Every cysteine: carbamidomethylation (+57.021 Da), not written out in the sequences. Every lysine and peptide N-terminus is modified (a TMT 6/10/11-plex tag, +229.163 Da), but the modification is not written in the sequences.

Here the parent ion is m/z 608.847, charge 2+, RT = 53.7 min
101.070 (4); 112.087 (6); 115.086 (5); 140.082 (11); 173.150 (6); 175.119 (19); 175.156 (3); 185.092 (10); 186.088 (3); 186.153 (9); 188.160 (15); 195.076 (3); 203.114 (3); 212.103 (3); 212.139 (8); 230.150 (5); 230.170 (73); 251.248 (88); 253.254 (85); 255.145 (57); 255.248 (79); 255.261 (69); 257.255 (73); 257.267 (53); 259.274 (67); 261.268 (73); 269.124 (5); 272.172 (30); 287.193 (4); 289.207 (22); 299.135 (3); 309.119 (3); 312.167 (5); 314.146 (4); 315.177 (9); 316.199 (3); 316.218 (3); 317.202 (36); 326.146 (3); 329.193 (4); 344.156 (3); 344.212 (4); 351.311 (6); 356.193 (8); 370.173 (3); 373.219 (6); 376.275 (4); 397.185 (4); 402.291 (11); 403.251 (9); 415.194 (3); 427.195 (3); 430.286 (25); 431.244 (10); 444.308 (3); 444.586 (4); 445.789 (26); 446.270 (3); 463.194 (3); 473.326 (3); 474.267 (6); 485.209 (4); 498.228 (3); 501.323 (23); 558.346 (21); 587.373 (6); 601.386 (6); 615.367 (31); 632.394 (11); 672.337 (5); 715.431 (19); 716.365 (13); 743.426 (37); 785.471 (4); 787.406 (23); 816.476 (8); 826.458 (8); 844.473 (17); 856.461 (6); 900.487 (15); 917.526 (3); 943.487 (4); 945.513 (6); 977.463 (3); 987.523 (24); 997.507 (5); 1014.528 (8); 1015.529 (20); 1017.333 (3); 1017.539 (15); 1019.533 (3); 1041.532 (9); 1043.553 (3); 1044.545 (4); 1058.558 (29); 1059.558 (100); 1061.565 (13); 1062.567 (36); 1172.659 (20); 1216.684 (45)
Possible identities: {"SIAGGQTTPR": 0.99}
PTMs: only the fixed ones
Molecular formula: C48[13C]4H90N15[15N]O17
Calculated mass: 1215.6774 Da
Explained intensity: 34%
Backbone bonds with an ion: 9 of 9
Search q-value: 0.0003
Observed mass: 1215.679 Da
Order not fixed by the main ion series: none
Explained peaks: cleaved tag (230.17), y2-NH3 (255.15), precursor (1216.68), b6 (743.43), b1 (317.20), b5 (615.37), y2 (272.17), b2 (430.29), y8 (787.41), b3 (501.32), a1 (289.21), b4 (558.35), a6 (715.43), y1 (175.12), b7 (844.47), y9 (900.49), y7 (716.37), a2 (402.29), b7-H2O (826.46), a7 (816.48), y3-NH3 (356.19), y3 (373.22), b8 (945.51), a5 (587.37), imm(R-NH3) (112.09), y4 (474.27), internal-AGGQ (314.15), imm(Q) (101.07), a8 (917.53), internal-AGG (186.09), internal-GGQT (344.16), a3 (473.33)

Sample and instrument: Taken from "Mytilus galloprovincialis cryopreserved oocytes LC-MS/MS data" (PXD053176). Biological source: Mytilus galloprovincialis. Recorded for this sample: material: oocytes; multiplexed conditions: seawater control, DMSO 1.5 M, ethylene glycol 1.5 M, each cryoprotectant with flash freezing or monitored slow freezing; fraction: 4. Proteins were proteolysed with trypsin. The peptides were measured on LTQ Orbitrap Elite.